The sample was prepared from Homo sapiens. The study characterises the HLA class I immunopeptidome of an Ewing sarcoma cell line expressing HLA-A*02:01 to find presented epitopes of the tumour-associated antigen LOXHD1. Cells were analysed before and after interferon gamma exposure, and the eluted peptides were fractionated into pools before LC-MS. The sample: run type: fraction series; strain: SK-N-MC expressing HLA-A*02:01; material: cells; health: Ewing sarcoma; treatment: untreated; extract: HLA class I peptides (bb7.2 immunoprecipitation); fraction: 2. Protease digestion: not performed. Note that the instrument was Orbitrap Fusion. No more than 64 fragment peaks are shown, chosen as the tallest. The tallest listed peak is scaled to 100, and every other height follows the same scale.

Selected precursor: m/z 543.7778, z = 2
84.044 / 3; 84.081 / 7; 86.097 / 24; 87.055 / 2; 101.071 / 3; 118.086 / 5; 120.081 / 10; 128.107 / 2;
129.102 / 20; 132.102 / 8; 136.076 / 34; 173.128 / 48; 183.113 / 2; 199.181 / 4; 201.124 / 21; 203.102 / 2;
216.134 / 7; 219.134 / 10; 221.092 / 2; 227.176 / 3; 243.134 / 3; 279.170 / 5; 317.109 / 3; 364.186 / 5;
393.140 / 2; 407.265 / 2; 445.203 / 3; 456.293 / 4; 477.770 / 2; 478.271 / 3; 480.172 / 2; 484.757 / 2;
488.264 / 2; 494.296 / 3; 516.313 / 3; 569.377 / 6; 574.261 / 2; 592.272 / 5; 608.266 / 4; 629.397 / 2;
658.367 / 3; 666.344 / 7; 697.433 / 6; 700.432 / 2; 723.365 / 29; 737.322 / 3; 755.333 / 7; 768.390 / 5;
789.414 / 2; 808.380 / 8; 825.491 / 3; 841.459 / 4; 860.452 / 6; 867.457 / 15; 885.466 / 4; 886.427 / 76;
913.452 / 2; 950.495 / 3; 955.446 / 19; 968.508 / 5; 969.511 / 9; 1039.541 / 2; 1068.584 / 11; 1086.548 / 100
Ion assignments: y1 at 132.102, y2 at 279.170, y3 at 407.265, y4 at 494.296, y6 at 666.344, y7 at 723.365, y8 at 886.427, b2 at 201.124, b3 at 364.186, b8 at 808.380, b9 at 955.446, b2-H2O at 183.113, a2 at 173.128, precursor at 1086.548, SK internal at 216.134, YG internal at 221.092, GGDS internal at 317.109, YGGD internal at 393.140, Imm-K-NH3 at 84.081, Imm-L/I at 86.097, Imm-F at 120.081, Imm-Y at 136.076
Best hit: SLYGGDSKFL (confidence 99%)
PTMs: none; Chemical formula: C50H75N11O16; Mass error: +1.6 ppm; Matched intensity: 69%; Bond coverage: 7 of 9; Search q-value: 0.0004; Protein: VPS35 endosomal protein-sorting factor-like (VPS35L, Q7Z3J2); Location: 848-857; Order taken from the database: S1-L2, G5-D6